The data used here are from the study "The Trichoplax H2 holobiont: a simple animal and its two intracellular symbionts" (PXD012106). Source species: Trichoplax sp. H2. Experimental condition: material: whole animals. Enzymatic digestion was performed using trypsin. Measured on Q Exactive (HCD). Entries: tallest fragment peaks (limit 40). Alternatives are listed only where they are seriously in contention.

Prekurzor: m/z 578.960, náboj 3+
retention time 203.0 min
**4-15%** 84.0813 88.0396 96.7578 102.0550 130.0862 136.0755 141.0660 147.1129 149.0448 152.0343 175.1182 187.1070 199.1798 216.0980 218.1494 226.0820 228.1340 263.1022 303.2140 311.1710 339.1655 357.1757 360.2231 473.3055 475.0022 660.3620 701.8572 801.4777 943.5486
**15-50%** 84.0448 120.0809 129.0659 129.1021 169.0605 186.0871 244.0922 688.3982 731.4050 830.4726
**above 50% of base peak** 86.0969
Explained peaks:
mz,ion
175.1182,y1 +R
303.2140,y2 +K
660.3620,y5 +EVE
731.4050,y6 +A
830.4726,y7 +V
943.5486,y8 +L
701.8572,y12++
186.0871,b2 +GQ
169.0605,b2-NH3
216.0980,TN internal
263.1022,FD internal
84.0448,imm E-H2O
84.0813,imm K-NH3
86.0969,imm L/I
88.0396,imm D
102.0550,imm E
120.0809,imm F
Assignment: GQFDTNELVAEVEKR [99%]
Modified residues: none
Molecular formula: C74H119N21O27
Calculated monoisotopic mass: 1733.8584 Da
Bond coverage: 8 of 14
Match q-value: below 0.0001
Protein: Clathrin heavy chain (TRIADDRAFT_51044, B3SAN9)
Location: 840-854
Order taken from the database: G1-Q2, D4-E7, E11-E13
Looks chimeric with: ENLLSQLAAAK, charge 2, m/z 579.33; its peaks: y1 147.1129, y2 218.1494, b2 244.0922, b3 357.1757, y4 360.2231, y5 473.3055, y7 688.3982, y8 801.4777